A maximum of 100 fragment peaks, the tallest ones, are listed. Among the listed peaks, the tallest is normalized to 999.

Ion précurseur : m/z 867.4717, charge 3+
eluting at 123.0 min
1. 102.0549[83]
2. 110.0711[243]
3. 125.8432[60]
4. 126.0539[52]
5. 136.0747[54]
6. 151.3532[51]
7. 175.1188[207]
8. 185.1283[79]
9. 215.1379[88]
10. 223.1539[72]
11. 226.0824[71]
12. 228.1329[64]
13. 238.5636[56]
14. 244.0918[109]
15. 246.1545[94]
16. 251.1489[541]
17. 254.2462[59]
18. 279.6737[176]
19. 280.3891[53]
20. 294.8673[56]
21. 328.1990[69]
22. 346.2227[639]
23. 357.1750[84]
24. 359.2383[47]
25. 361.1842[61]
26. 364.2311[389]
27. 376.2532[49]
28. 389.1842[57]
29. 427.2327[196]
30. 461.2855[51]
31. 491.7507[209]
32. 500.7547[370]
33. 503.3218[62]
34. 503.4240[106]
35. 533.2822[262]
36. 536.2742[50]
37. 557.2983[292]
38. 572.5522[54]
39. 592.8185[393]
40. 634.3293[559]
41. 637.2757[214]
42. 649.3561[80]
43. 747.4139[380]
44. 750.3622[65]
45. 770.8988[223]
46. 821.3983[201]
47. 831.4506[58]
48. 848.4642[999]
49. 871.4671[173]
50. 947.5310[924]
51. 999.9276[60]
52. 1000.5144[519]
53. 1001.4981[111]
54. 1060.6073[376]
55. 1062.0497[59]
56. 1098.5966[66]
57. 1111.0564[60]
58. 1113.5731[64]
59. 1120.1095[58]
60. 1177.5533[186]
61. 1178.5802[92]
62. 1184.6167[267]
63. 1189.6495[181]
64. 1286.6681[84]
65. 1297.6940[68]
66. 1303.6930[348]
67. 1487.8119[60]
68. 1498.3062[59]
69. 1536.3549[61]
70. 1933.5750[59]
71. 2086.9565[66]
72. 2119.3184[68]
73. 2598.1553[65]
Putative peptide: VQEVLLSSGEAALAKDTPPAHPITR - very low
What each peak is: 1303.6930 y12+, 1184.6167 b12+, 110.0711 Imm-H, 175.1188 y1+, 871.4671 y8-NH3+, 1286.6681 y12-NH3+, 357.1750 b3+, 102.0549 Imm-E, 1297.6940 b13+, 228.1329 b2+, 1113.5731 b11+, 1487.8119 y14+

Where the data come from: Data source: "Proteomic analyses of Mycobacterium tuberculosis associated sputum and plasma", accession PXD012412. Species listed for the study: Mycobacterium tuberculosis and Homo sapiens. Conditions of this sample: extract: FASP tryptic digest. Enzyme used for proteolysis: trypsin. MS/MS on Q Exactive, fragmentation by HCD.